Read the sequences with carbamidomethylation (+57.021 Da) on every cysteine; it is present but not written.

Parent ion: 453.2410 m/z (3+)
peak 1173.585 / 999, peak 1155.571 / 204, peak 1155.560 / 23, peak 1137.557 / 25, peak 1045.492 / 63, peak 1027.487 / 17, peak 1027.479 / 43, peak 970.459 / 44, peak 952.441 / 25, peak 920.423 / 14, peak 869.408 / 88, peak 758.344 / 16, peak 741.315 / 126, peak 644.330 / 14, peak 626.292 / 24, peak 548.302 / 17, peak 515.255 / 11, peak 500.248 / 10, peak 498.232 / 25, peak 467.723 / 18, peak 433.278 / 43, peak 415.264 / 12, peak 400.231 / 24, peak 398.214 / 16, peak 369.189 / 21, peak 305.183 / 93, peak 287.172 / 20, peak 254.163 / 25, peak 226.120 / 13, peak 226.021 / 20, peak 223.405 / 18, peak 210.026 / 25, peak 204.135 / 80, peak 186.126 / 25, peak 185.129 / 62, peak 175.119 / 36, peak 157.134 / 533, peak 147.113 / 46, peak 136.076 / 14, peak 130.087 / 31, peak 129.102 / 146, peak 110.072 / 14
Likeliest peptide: AIPRDEQDKTGK
Probability: 99%
Mods: none; Chemical formula: C56H96N18O21; Calculated monoisotopic mass: 1356.6997 Da; Mass error: +1.1 ppm; Share of listed intensity explained: 82%; Backbone bonds with an ion: 6 of 11; Source protein: Nuclear polyadenylated RNA-binding protein 4 (HRP1, Q99383); Position in protein: 233-244; Taxon: Saccharomyces cerevisiae; Precursor neutral mass: 1356.701 Da; Order taken from the database: A1-I2, P3-Q7
Interpreted peaks: y1+ at 147.11 | y2+ at 204.14 | y3+ at 305.18 | y4+ at 433.28 | y5+ at 548.30 | y10+ at 1173.59 | b2+ at 185.13 | y1-H2O+ at 129.10 | y1-NH3+ at 130.09 | y2-H2O+ at 186.13 | y3-H2O+ at 287.17 | y4-H2O+ at 415.26 | y10-H2O+ at 1155.57 | b10-NH3+ at 1137.56 | a2+ at 157.13 | int(PR) at 254.16 | int(PRD) at 369.19 | int(PRDE) at 498.23 | int(PRDEQ) at 626.29 | int(PRDEQD) at 741.32

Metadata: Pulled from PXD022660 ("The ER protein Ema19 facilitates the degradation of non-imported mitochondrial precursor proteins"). Species in the dataset: Chlamydomonas reinhardtii and Saccharomyces cerevisiae. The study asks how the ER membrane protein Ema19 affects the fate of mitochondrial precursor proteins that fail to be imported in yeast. Proteins were cut into peptides with trypsin. Spectrometer: Q Exactive HF. The peak lists were processed by MaxQuant, which moves fragments of known charge to their 1+ m/z.